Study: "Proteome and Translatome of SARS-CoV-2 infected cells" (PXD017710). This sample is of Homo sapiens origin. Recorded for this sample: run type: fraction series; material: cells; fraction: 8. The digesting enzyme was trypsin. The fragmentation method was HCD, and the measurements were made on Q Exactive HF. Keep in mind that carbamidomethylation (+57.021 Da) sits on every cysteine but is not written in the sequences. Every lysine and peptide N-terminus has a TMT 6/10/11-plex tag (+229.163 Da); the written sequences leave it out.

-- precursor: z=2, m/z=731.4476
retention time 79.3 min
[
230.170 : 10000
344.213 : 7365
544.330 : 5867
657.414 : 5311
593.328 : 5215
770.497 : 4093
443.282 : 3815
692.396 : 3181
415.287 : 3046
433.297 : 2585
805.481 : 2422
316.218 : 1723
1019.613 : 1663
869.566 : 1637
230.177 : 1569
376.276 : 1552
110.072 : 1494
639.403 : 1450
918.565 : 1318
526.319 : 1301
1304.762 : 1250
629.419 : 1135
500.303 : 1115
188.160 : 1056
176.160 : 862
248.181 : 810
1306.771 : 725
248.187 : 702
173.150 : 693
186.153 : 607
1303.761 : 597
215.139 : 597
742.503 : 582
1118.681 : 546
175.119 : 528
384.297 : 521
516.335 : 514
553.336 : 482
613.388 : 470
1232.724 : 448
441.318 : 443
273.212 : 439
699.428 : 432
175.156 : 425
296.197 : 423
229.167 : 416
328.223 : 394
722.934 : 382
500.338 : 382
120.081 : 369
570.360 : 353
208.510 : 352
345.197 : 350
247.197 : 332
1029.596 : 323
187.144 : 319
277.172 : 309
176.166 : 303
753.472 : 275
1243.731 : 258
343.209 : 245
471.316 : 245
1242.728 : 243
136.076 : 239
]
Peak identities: 376.276 is y1; 433.297 is y2; 593.328 is y3; 692.396 is y4; 805.481 is y5; 918.565 is y6; 1019.613 is y7; 1118.681 is y8; 344.213 is b1; 443.282 is b2; 544.330 is b3; 657.414 is b4; 770.497 is b5; 869.566 is b6; 1029.596 is b7; 526.319 is b3-H2O; 639.403 is b4-H2O; 753.472 is b5-NH3; 316.218 is a1; 415.287 is a2; 516.335 is a3; 629.419 is a4; 742.503 is a5; 722.934 is prec-NH3^2; 187.144 is internal TL-CO; 215.139 is internal TL; 328.223 is internal TLL; 230.170 is tag ion
Possible peptides:
  NVTLLVCGK [0.99]
Precursor mass error: +1.1 ppm | Explained intensity: 77% | Cleavages seen: 8 of 8 | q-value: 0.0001 | Neutral mass: 1460.881 Da | Order not shown by the fragments: none